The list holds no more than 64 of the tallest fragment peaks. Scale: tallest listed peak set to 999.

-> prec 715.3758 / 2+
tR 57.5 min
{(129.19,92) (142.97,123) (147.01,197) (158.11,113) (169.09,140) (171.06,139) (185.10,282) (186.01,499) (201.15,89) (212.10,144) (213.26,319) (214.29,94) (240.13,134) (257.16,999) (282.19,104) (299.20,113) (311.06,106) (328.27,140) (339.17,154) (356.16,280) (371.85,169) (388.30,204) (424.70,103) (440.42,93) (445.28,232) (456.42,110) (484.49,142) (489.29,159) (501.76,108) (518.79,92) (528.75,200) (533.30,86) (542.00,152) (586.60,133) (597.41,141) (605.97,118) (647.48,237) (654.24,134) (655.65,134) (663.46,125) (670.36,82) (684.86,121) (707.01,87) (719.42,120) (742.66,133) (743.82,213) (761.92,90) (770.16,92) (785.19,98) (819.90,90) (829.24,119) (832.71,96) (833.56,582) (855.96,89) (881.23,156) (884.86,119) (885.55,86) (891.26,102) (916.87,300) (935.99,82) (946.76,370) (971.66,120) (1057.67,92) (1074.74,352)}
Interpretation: GQAVQIWSDGGAIK
Probability correct: 0.99
Monoisotopic mass: 1428.7361 Da
Explained intensity: 46%
Cleavages seen: 9 of 13
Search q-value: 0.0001
From protein: Probable septum site-determining protein MinC (minC, A0AAX3WMT2)
Residues: 210-223
Organism: Methylorubrum extorquens
Residues the ladder does not order: G1-Q2, S8-D9, G11-I13
Assignments:
129.19  y1-H2O
147.01  y1
158.11  a2
169.09  b2-NH3
186.01  b2
240.13  b3-NH3
257.16  b3
328.27  a4
339.17  b4-NH3
356.16  b4
388.30  y4
445.28  y5
484.49  b5
597.41  b6
647.48  y7
833.56  y8
946.76  y9
1074.74  y10

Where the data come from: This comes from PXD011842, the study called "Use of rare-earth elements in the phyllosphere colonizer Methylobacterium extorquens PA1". The analysed material came from Methylorubrum extorquens PA1. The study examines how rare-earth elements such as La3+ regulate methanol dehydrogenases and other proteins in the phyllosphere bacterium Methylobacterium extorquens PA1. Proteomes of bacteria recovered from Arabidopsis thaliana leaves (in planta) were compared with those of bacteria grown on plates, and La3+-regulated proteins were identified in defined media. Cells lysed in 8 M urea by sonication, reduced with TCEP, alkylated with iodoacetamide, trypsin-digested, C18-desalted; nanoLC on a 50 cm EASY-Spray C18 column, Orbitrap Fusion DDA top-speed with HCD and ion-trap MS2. Conditions of this sample: strain: PA1; material: bacterial cells. The protein sample was treated with trypsin for digestion. Acquisition: HCD on Orbitrap Fusion. Expect fragment mass errors of up to 0.5 m/z.